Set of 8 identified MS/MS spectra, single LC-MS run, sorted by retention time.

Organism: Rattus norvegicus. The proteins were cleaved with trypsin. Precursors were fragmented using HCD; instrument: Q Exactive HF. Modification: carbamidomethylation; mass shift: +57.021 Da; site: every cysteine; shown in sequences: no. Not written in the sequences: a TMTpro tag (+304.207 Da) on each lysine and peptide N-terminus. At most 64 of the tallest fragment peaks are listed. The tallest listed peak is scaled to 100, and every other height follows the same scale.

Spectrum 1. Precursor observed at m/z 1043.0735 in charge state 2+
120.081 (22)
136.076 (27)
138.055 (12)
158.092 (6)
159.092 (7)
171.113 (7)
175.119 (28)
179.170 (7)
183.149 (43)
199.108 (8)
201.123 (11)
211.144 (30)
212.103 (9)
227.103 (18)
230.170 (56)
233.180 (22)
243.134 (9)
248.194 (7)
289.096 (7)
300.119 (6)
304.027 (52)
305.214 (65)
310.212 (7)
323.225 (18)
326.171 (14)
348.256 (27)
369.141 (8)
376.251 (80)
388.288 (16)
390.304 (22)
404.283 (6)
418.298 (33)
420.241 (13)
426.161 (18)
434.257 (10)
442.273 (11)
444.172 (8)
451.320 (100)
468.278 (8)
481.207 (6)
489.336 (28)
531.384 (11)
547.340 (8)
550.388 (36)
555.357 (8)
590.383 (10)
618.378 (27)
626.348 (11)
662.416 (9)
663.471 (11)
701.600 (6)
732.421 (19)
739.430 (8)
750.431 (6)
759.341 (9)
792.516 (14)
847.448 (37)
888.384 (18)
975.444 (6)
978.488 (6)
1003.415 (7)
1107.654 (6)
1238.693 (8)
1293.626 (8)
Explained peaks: 451.320 y1+ +K; 550.388 y2+ +V; 663.471 y3+ +I; 792.516 y4+ +E; 1107.654 y7+ +SLD; 1238.693 y8+ +M; 376.251 b1+ +A; 489.336 b2+ +L; 618.378 b3+ +E; 732.421 b4+ +N; 847.448 b5+ +N(deam); 978.488 b6+ +M; 1293.626 b9+ +SLD; 348.256 a1+; 590.383 a3+; 305.214 intact tag
Assignment: ALENN(deam)MSLDEIVK [99%]

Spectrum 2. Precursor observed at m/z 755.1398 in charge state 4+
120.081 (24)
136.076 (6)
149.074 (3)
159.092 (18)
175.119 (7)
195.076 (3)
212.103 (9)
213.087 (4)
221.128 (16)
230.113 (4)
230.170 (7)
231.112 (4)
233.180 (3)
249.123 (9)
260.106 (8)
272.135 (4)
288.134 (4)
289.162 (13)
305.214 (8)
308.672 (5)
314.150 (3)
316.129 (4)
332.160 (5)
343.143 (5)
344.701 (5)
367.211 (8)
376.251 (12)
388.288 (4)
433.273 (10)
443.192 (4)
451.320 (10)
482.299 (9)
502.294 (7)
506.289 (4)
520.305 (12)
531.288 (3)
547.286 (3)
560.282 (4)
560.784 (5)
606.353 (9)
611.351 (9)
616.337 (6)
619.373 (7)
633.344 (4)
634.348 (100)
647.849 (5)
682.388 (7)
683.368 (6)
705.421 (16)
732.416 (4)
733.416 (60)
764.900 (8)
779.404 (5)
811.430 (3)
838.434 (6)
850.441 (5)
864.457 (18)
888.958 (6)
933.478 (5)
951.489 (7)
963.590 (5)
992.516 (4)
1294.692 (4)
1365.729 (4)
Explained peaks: 175.119 y1+ +R; 289.162 y2+ +N; 531.288 y4+ +LE; 963.590 y5+ +K; 482.299 y5++; 1294.692 y8+ +SED; 647.849 y8++; 1365.729 y9+ +A; 683.368 y9++; 764.900 y10++ +Y; 838.434 y11++ +F; 888.958 y12++ +T; 376.251 b1+ +A; 433.273 b2+ +G; 520.305 b3+ +S; 634.348 b4+ +N; 733.416 b5+ +V; 864.457 b6+ +M; 992.516 b7+ +Q; 272.135 y2-NH3+; 502.294 b3-H2O+; 616.337 b4-H2O+; 606.353 a4+; 705.421 a5+; 212.103 internal QT-H2O; 221.128 internal TF-CO; 230.113 internal QT; 231.112 internal TF-H2O; 249.123 internal TF; 260.106 internal MQ; 120.081 F immonium; 136.076 Y immonium; 305.214 intact tag
Assignment: AGSNVMQTFTFYASEDKLENR selected as M+1 [99%]

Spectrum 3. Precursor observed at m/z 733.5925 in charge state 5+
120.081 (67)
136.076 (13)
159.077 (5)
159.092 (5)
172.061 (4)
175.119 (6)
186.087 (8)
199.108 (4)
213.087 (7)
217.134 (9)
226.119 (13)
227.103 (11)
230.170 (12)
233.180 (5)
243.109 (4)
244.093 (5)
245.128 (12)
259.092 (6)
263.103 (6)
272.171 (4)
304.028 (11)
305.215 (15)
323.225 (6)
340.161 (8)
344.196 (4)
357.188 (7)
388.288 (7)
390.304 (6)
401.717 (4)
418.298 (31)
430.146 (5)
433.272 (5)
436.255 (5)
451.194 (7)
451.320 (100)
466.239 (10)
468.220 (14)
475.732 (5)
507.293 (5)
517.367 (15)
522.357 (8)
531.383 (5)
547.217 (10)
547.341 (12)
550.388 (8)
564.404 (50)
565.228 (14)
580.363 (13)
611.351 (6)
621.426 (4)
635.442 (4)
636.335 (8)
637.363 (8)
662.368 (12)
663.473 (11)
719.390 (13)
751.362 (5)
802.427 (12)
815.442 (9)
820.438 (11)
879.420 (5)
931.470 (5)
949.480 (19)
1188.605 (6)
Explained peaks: 451.320 y1+ +K; 564.404 y2+ +I; 663.473 y3+ +V; 418.298 b1+ +L; 547.341 b2+ +E; 662.368 b3+ +D; 719.390 b4+ +G; 820.438 b5+ +T; 949.480 b6+ +E; 802.427 b5-H2O+; 931.470 b6-H2O+; 390.304 a1+; 159.077 internal GT; 186.087 internal GQ; 217.134 internal PF-CO; 226.119 internal PQ; 243.109 internal QN; 245.128 internal PF; 263.103 internal FD; 340.161 internal PQN; 344.196 internal PFV; 468.220 internal PQNQ; 120.081 F immonium; 305.215 intact tag
Assignment: LEDGTEFDSSLPQNQPFVFSLGTGQVIK selected as M+2 [90%]

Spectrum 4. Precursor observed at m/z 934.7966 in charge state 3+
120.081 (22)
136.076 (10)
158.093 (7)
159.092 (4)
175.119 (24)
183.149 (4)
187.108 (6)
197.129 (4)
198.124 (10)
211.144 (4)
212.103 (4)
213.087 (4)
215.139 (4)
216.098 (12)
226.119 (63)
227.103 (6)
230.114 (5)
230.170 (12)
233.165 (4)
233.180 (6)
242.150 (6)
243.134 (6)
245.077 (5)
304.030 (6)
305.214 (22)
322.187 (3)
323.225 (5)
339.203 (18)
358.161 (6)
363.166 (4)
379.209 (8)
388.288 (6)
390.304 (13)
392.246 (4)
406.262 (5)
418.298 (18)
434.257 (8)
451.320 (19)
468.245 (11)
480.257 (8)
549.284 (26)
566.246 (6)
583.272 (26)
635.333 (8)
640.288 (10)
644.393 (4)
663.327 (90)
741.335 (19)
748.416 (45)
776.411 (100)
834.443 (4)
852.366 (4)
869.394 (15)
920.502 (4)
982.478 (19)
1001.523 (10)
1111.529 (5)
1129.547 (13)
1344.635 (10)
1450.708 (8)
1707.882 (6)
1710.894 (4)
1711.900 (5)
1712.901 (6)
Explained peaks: 175.119 y1+ +R; 322.187 y2+ +F; 379.209 y3+ +G; 480.257 y4+ +T; 640.288 y5+ +C; 741.335 y6+ +T; 869.394 y7+ +Q; 982.478 y8+ +L; 1129.547 y9+ +F; 1344.635 y11+ +SQ; 434.257 b1+ +E; 549.284 b2+ +D; 663.327 b3+ +N; 776.411 b4+ +I; 1001.523 b6+ +PQ; 158.093 y1-NH3+; 852.366 y7-NH3+; 1111.529 y9-H2O+; 406.262 a1+; 635.333 a3+; 748.416 a4+; 183.149 internal IP-CO; 187.108 internal VS; 198.124 internal PQ-CO; 211.144 internal IP; 212.103 internal QT-H2O; 215.139 internal LE-CO; 216.098 internal SQ; 226.119 internal PQ; 230.114 internal QT; 242.150 internal QL; 243.134 internal LE; 245.077 internal ED; 339.203 internal IPQ; 358.161 internal LED; 363.166 internal SQF; 468.245 internal PQLE; 583.272 internal PQLED; 120.081 F immonium; 305.214 intact tag
Assignment: EDNIPQLEDVSQFLQTCTGFR selected as M+1 [99%]

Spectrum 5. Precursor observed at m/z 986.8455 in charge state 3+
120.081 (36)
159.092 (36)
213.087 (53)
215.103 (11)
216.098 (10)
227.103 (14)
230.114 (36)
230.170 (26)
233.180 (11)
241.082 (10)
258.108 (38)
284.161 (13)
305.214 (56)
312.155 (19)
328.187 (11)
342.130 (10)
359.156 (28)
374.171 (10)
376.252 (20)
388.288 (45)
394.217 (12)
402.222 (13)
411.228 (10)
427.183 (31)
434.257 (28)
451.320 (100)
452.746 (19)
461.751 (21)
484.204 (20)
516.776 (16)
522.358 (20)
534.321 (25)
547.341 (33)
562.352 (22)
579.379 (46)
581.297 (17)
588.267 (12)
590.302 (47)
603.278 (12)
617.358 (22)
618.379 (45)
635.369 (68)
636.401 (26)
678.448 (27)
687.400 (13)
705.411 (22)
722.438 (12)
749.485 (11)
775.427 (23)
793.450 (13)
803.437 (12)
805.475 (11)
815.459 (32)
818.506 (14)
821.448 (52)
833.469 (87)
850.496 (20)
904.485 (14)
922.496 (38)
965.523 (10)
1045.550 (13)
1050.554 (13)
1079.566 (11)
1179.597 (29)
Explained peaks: 451.320 y1+ +K; 579.379 y2+ +Q; 678.448 y3+ +V; 850.496 y5+ +GD; 965.523 y6+ +D; 1079.566 y7+ +N; 376.252 b1+ +A; 534.321 b3+ +GT; 635.369 b4+ +T; 821.448 b5+ +W; 922.496 b6+ +T; 1050.554 b7+ +Q; 1179.597 b8+ +E; 562.352 y2-NH3+; 833.469 y5-NH3+; 617.358 b4-H2O+; 803.437 b5-H2O+; 904.485 b6-H2O+; 793.450 a5+; 328.187 internal IVD; 359.156 internal TQE; 159.092 W immonium; 305.214 intact tag
Assignment: AGTTWTQEIVDMIQNDGDVQK selected as M+1 [99%]

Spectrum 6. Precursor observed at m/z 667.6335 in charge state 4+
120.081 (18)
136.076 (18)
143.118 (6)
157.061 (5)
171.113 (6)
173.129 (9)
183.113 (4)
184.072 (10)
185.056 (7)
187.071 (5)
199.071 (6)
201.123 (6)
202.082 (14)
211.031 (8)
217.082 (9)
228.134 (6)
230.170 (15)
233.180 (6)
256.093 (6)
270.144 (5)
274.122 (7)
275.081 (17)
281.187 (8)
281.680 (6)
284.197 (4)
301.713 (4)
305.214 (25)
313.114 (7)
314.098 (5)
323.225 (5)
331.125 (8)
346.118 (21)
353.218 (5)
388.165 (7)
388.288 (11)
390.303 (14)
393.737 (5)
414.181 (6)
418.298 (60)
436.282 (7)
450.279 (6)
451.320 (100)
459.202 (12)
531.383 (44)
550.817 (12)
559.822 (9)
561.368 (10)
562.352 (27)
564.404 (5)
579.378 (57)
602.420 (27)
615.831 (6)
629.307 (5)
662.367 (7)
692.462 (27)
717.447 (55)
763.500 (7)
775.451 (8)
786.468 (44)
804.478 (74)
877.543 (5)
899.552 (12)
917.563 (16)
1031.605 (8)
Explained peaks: 451.320 y1+ +K; 579.378 y2+ +Q; 692.462 y3+ +L; 763.500 y4+ +A; 877.543 y5+ +N; 418.298 b1+ +I; 531.383 b2+ +L; 602.420 b3+ +A; 717.447 b4+ +D; 804.478 b5+ +S; 917.563 b6+ +I; 1031.605 b7+ +N; 561.368 y2-H2O+; 562.352 y2-NH3+; 281.680 y2-NH3++; 786.468 b5-H2O+; 899.552 b6-H2O+; 390.303 a1+; 143.118 internal GI-CO; 171.113 internal GI; 173.129 internal SI-CO; 183.113 internal SI-H2O; 184.072 internal NS-H2O; 187.071 internal AD; 199.071 internal SE-H2O; 201.123 internal SI; 202.082 internal NS; 217.082 internal SE; 228.134 internal IN; 274.122 internal LC; 275.081 internal CN; 284.197 internal GIL; 313.114 internal NSE-H2O; 331.125 internal NSE; 346.118 internal CNA; 388.165 internal LCN; 459.202 internal LCNA; 305.214 intact tag
Assignment: ILADSINSEVGILCNALQK selected as M+1 [99%]

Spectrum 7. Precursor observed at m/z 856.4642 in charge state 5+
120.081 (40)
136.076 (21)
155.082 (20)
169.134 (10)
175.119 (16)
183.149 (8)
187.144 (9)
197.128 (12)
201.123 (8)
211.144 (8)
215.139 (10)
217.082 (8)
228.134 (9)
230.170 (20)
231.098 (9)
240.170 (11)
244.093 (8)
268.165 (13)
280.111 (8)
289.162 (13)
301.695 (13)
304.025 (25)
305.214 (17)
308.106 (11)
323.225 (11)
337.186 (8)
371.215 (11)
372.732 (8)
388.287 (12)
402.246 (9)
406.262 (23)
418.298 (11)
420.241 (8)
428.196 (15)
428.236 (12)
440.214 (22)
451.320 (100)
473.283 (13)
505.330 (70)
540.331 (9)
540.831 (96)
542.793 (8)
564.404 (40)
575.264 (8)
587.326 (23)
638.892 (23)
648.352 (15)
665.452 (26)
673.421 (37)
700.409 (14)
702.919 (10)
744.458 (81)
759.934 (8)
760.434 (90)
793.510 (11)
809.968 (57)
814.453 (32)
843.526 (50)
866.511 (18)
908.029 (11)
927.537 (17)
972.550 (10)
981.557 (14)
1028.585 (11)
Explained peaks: 451.320 y1+ +K; 564.404 y2+ +L; 665.452 y3+ +T; 793.510 y4+ +Q; 420.241 b1+ +D; 648.352 b3+ +LD; 540.831 b4++ +K; 638.892 b6++ +PV; 702.919 b7++ +Q; 760.434 b8++ +D; 809.968 b9++ +V; 866.511 b10++ +I; 981.557 b12++ +TE; 908.029 b11-H2O++; 972.550 b12-H2O++; 505.330 a2+; 169.134 internal PV-CO; 187.144 internal IT-CO; 197.128 internal PV; 201.123 internal SL; 215.139 internal IT; 228.134 internal VQ; 231.098 internal TE; 244.093 internal QD; 440.214 internal PVQD; 744.458 internal DKPV; 120.081 F immonium; 305.214 intact tag
Assignment: DLDKPVQDVITELTGGGVDFSLDCAGTAQTLK selected as M+2 [90%]

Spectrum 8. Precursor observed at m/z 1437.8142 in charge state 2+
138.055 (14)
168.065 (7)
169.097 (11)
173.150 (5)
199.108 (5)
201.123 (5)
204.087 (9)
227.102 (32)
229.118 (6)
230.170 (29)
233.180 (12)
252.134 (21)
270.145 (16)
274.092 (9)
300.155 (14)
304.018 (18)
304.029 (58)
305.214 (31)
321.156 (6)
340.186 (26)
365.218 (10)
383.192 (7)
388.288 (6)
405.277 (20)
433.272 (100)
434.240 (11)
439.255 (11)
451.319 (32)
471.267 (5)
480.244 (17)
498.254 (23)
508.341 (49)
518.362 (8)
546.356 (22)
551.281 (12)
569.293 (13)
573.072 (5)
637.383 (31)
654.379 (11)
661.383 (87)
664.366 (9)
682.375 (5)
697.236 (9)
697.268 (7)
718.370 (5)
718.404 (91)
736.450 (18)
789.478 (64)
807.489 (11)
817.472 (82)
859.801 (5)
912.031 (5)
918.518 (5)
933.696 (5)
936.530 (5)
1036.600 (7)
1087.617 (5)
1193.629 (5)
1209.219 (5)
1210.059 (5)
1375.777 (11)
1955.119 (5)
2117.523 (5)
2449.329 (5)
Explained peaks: 451.319 y1+ +K; 508.341 y2+ +G; 637.383 y3+ +E; 736.450 y4+ +V; 807.489 y5+ +A; 936.530 y6+ +E; 433.272 b1+ +Q; 546.356 b2+ +L; 661.383 b3+ +D; 718.404 b4+ +G; 817.472 b5+ +V; 789.478 y5-H2O+; 918.518 y6-H2O+; 405.277 a1+; 518.362 a2+; 169.097 internal PA; 199.108 internal PE-CO; 201.123 internal LD-CO; 227.102 internal PE; 229.118 internal LD; 252.134 internal PAT-H2O; 270.145 internal PAT; 300.155 internal IDA; 340.186 internal LPE; 439.255 internal PEIV; 498.254 internal PATID; 569.293 internal PATIDA; 305.214 intact tag
Assignment: QLDGVPATIDALPEIVEAVEGK selected as M+2 [99%]